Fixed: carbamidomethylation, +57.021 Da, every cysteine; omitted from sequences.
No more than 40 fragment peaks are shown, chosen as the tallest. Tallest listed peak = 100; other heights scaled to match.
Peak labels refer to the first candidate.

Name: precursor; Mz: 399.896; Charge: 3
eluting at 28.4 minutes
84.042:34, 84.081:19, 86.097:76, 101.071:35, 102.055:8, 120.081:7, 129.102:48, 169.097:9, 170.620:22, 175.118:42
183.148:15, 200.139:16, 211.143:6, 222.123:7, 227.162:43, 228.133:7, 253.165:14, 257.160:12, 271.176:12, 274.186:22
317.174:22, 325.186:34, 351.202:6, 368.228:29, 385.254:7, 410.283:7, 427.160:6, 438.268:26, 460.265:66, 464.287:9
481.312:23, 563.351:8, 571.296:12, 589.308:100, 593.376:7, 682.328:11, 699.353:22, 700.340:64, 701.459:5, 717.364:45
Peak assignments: imm K-NH3 (84.081), imm L/I (86.097), imm Q (101.071), imm E (102.055), int AP (169.097), y1 (175.118), int PI-CO (183.148), b2 (200.139), int PI (211.143), y3-NH3++ (222.123), b3-H2O (253.165), y2-NH3 (257.160), b3 (271.176), y2 (274.186), b4-NH3 (351.202), b4 (368.228), y3 (460.265), b5-NH3 (464.287), b5 (481.312), y4-H2O (571.296), y4 (589.308), y5-H2O (699.353), y5-NH3 (700.340), y5 (717.364)
Top candidate: AKAPIQEWVR
Assignment confidence: very high, 99%
PTMs: none
Formula: C55H88N16O14
Protein match: PH domain-containing protein (SMACR_04267, A0A8S8ZYF2)
Taxon: Sordaria macrospora
Observed mass: 1196.666 Da
Stretches of unproven order: A1-K2

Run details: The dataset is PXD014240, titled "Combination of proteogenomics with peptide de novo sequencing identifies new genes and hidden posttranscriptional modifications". The analysed material came from Sordaria macrospora. Conditions of this sample: strain: R19027 (wild type); genotype: wild type; genome: PRJNA391581; material: mycelium; time: 7 days; medium: BMM liquid medium; method: trypsin digestion, pH 8. Cleaved with trypsin.